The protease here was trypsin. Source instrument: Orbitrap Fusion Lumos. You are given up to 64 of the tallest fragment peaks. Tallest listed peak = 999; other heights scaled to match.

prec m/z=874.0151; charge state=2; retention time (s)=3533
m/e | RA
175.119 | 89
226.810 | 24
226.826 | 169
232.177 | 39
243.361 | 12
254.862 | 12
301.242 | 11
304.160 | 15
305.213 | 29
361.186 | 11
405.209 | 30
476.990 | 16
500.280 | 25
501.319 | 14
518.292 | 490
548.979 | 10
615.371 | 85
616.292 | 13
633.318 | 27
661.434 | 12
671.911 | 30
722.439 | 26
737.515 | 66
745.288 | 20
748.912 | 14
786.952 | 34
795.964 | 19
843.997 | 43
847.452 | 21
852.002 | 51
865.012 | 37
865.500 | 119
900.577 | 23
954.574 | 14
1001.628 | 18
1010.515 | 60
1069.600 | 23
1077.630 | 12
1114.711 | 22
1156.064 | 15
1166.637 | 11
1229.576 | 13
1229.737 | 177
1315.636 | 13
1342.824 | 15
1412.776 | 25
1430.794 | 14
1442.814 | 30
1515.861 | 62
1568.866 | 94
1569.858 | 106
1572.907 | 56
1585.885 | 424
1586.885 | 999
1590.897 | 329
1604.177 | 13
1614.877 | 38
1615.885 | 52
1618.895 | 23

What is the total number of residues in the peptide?
It has 9 residues.

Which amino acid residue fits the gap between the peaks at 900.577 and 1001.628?
Difference 101.051, in line with threonine (T) (residue mass 101.048).

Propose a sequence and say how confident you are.
(tmtpro)-K(tmtpro)YTIDLTER [very strong]

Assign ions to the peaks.
518.292: y4
1229.737: b5
865.500: parent-NH3++
175.119: y1
615.371: b5++
737.515: b1
1010.515: y8
1572.907: b8
865.012: parent-H2O++
786.952: b8++
671.911: b6++
405.209: y3
305.213: intact tag
633.318: y5
722.439: b7++
500.280: y4-H2O
900.577: b2
1114.711: b4
847.452: y7
1001.628: b3
1342.824: b6
304.160: y2
616.292: y5-NH3

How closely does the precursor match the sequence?
Since the calculated m/z is 874.0159, the error works out to -0.9 ppm.

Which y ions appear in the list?
y1, y2, y3, y4, y5, y7 and y8.

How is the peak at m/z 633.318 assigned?
That peak, m/z 633.318, is y5: the last 5 residues (DLTER), charge 1+.